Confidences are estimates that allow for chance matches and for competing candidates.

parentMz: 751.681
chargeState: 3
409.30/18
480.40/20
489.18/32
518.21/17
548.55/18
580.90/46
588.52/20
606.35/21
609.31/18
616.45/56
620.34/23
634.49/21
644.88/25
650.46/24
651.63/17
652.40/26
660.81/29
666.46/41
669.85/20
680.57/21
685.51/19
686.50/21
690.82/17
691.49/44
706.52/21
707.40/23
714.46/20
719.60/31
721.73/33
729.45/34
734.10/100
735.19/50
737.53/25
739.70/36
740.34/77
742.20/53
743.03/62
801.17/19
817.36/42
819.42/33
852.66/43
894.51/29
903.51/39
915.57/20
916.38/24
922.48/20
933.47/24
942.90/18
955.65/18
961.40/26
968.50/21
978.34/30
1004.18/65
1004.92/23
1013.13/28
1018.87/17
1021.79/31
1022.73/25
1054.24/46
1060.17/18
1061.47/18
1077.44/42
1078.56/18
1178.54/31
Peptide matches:
1) NNDLDDQYVTAANQAATEATK, firm, 99%
Mods: none; Intensity explained: 30%; Bond coverage: 11 of 20; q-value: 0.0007; Measured neutral mass: 2252.021 Da; Residues whose order the peaks leave open: L4-Y8, A16-T17, E18-T20
Assignments: b10-H2O++ = 580.90, b11-H2O++ = 616.45, y6 = 620.34, b12++ = 660.81, y7 = 691.49, b15++ = 817.36, y8 = 819.42, b17-H2O++ = 894.51, b17++ = 903.51, y9 = 933.47, y18++ = 955.65, b8 = 978.34, y19++ = 1013.13, b20++ = 1054.24, b9 = 1077.44, b9 iso1 = 1078.56, b10 = 1178.54

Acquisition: Species listed for the study: Bathymodiolus thermophilus and Bathymodiolus azoricus. Experimental condition: material: gill tissue. Digestion protease: trypsin. Fragments were measured at unit resolution, so match them within 0.5 m/z.